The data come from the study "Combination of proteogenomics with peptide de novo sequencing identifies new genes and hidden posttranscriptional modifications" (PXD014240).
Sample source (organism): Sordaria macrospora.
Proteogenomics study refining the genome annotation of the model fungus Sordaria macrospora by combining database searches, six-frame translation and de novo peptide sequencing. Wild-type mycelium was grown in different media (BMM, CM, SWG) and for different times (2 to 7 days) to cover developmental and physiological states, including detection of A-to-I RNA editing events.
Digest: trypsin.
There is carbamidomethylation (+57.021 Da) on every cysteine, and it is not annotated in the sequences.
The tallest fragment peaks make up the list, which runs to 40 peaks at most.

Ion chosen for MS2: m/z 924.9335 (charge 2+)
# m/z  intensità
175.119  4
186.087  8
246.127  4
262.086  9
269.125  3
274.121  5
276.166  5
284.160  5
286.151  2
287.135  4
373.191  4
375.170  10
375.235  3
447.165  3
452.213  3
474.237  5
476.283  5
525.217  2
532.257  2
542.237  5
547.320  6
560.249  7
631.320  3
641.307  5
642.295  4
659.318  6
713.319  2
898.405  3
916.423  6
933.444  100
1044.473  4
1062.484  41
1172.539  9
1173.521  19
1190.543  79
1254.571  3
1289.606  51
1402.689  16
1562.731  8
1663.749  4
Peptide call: GQTCLVQEPCEATVTR [near certain, 98%]
Precursor mass error: +1.0 ppm
Matched intensity: 91%
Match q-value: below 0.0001
Protein: FAD dependent oxidoreductase domain-containing protein (SMACR_02862, A0A8S8ZS38)
Residues: 245-260
Protein's organism: Sordaria macrospora
Precursor neutral mass: 1847.852 Da
Peak labels:
175.119,y1 +R
276.166,y2 +T
375.235,y3 +V
476.283,y4 +T
547.320,y5 +A
933.444,y8 +PCE
1062.484,y9 +E
1190.543,y10 +Q
1289.606,y11 +V
1402.689,y12 +L
1562.731,y13 +C
186.087,b2 +GQ
287.135,b3 +T
447.165,b4 +C
560.249,b5 +L
659.318,b6 +V
916.423,b8 +QE
1044.473,y9-H2O
1172.539,y10-H2O
269.125,b3-H2O
542.237,b5-H2O
641.307,b6-H2O
642.295,b6-NH3
898.405,b8-H2O
532.257,a5
631.320,a6
246.127,internal CL-CO
262.086,internal TC
274.121,internal CL
373.191,internal CLV
375.170,internal TCL
474.237,internal TCLV